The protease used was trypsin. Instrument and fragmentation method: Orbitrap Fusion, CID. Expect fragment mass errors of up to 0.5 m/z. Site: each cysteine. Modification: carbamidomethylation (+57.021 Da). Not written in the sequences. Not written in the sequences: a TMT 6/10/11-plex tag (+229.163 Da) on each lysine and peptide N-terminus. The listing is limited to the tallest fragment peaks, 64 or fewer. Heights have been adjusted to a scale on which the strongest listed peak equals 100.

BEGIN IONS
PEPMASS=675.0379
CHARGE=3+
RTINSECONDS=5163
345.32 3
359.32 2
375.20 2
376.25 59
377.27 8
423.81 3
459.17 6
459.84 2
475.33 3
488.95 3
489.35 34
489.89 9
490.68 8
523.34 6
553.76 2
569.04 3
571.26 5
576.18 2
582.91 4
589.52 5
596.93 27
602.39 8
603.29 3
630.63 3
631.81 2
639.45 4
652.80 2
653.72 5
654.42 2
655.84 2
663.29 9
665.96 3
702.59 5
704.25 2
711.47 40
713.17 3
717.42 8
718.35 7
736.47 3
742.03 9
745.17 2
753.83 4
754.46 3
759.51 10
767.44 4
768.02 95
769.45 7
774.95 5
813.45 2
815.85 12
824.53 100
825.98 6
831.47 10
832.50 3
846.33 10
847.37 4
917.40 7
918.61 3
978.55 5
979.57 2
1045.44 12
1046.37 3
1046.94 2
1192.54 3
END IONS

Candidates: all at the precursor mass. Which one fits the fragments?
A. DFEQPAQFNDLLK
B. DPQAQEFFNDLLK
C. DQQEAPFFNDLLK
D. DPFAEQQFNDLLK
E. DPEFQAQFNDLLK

E fits best. Matched b and y ions by option: 15 for A, 12 for B, 12 for C, 15 for D and 18 for E.

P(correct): 99%
Ions assigned:
| m/z | ion |
|---|---|
| 376.25 | y1+ |
| 377.27 | y1+ M+1 |
| 459.17 | b6++ |
| 489.35 | y2+ |
| 489.89 | y6++ |
| 523.34 | b7++ |
| 553.76 | y7++ |
| 571.26 | b3+ |
| 596.93 | b8++ |
| 602.39 | y3+ |
| 603.29 | y3+ M+1 |
| 711.47 | b10++ |
| 717.42 | y4+ |
| 768.02 | b11++ |
| 813.45 | y5-H2O+ |
| 815.85 | b12-H2O++ or b12-NH3++ |
| 824.53 | b12++ |
| 831.47 | y5+ |
| 832.50 | y5+ M+1 |
| 846.33 | b5+ |
| 847.37 | b5+ M+1 |
| 917.40 | b6+ |
| 978.55 | y6+ |
| 979.57 | y6+ M+1 |
| 1045.44 | b7+ |
| 1046.37 | b7+ M+1 |
| 1192.54 | b8+ |